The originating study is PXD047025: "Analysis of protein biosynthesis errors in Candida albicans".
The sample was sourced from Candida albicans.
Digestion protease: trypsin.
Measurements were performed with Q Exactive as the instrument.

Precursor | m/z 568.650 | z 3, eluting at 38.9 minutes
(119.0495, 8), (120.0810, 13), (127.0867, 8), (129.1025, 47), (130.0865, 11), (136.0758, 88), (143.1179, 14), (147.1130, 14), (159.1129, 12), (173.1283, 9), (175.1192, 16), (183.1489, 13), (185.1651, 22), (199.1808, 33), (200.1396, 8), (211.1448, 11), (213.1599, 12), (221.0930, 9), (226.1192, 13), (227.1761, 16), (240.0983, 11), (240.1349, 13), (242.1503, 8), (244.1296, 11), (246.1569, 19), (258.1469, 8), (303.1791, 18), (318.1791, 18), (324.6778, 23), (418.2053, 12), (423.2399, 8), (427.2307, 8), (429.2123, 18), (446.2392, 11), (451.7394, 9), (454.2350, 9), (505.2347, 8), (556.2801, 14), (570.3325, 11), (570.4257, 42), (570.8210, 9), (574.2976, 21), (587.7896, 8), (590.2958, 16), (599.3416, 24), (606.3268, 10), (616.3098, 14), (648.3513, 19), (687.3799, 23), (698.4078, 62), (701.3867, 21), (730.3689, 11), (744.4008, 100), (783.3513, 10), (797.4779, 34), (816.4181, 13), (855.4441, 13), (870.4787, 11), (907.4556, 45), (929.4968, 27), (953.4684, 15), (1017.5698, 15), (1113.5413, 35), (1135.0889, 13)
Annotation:
| m/z | ion |
|---|---|
| 147.1130 | y1 +K |
| 318.1791 | y3 +GN |
| 446.2392 | y4 +Q |
| 574.2976 | y5 +Q |
| 687.3799 | y6 +L |
| 744.4008 | y7 +G |
| 907.4556 | y8 +Y |
| 454.2350 | y8^2 |
| 227.1761 | b2 +LI |
| 599.3416 | b5 +EKD |
| 698.4078 | b6 +V |
| 797.4779 | b7 +V |
| 1017.5698 | b9 +YG |
| 129.1025 | y1-18 |
| 130.0865 | y1-17 |
| 244.1296 | y2-17 |
| 429.2123 | y4-17 |
| 730.3689 | y13-18^2 |
| 199.1808 | a2 |
| 221.0930 | internal YG |
| 240.1349 | internal EK-18 |
| 242.1503 | internal LQ |
| 258.1469 | internal EK |
| 427.2307 | internal GLQQ |
| 136.0758 | immonium Y |
Shortlist:
- LIEKDVVYGLQQGNK [0.99]
Modified residues: none
Calculated mass: 1702.9254 Da
Bond coverage: 10 of 14
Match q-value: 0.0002
Protein match: ESCRT-III subunit protein (VPS20, Q5AH99)
Protein positions: 92-106
Precursor neutral mass: 1702.928 Da